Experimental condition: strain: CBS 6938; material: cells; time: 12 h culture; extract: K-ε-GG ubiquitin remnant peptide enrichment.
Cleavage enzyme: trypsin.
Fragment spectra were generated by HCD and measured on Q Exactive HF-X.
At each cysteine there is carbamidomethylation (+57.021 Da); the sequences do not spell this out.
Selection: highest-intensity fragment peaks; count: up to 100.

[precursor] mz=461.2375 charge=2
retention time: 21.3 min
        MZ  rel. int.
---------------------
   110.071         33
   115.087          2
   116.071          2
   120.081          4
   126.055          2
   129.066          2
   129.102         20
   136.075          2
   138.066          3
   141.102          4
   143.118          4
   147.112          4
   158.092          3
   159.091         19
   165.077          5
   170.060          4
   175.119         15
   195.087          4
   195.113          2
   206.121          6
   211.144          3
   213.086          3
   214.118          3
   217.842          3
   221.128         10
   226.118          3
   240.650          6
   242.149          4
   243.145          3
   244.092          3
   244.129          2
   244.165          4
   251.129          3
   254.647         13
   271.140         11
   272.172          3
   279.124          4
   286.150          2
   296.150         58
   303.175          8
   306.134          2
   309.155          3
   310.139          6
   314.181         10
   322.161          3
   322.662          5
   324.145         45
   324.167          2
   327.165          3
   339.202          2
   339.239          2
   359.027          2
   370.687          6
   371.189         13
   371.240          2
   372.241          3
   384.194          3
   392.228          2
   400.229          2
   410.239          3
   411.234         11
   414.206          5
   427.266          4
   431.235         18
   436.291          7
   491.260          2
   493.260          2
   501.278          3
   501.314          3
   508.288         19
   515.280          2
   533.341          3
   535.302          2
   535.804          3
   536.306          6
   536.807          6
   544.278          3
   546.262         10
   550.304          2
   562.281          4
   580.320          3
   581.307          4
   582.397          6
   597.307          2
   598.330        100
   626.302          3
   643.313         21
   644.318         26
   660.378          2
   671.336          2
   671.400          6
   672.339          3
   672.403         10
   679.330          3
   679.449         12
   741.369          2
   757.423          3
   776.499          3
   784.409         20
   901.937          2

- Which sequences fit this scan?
  HWPTQPR
Confidence: 99%

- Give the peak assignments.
  175.119 [y1], 272.172 [y2], 400.229 [y3], 501.278 [y4], 598.330 [y5], 784.409 [y6], 324.145 [b2], 158.092 [y1-NH3], 580.320 [y5-H2O], 581.307 [y5-NH3], 384.194 [y6-NH3^2], 306.134 [b2-H2O], 296.150 [a2], 226.118 [internal QP], 309.155 [internal PTQ-H2O], 327.165 [internal PTQ], 110.071 [imm. H], 159.091 [imm. W]

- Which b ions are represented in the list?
  b2.